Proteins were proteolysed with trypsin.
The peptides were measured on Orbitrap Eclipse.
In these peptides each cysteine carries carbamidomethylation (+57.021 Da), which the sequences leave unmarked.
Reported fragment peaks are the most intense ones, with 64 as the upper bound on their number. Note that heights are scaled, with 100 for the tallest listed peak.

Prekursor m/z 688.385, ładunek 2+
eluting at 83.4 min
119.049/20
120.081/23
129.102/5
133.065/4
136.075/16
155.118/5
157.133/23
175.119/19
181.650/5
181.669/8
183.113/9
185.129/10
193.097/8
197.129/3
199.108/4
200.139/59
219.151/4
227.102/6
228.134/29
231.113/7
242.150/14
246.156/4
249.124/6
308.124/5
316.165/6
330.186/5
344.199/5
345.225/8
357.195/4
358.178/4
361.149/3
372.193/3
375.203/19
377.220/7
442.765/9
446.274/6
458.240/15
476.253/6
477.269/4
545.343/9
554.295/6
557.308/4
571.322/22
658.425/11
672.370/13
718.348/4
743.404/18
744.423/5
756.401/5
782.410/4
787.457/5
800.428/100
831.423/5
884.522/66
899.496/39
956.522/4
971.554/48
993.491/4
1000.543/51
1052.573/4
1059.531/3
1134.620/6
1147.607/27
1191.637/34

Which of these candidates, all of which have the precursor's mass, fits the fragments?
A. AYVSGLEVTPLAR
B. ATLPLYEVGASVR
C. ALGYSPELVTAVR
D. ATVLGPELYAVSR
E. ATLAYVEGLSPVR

C

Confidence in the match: near certain, 99%
Fragment matches:
m/z 884.522: y(8)
m/z 971.554: y(9)
m/z 1191.637: y(11)
m/z 157.133: a(2)
m/z 175.119: y(1)
m/z 136.075: Imm-Y
m/z 242.150: b(3)
m/z 658.425: y(6)
m/z 185.129: b(2)
m/z 545.343: y(5)
m/z 442.765: y(8)^2
m/z 345.225: y(3)
m/z 446.274: y(4)
m/z 1134.620: y(10)
m/z 831.423: b(8)
m/z 308.124: int. GYS
m/z 718.348: b(7)
m/z 477.269: y(9)-H2O^2
Further peaks fit a co-eluting peptide: NLFTVGATPEVAR (2+), giving b(2) 228.134, y(2) 246.156, b(3) 375.203, b(4) 476.253, y(5) 571.322, y(6) 672.370, y(7) 743.404, y(8) 800.428, y(9) 899.496, y(10) 1000.543, y(11) 1147.607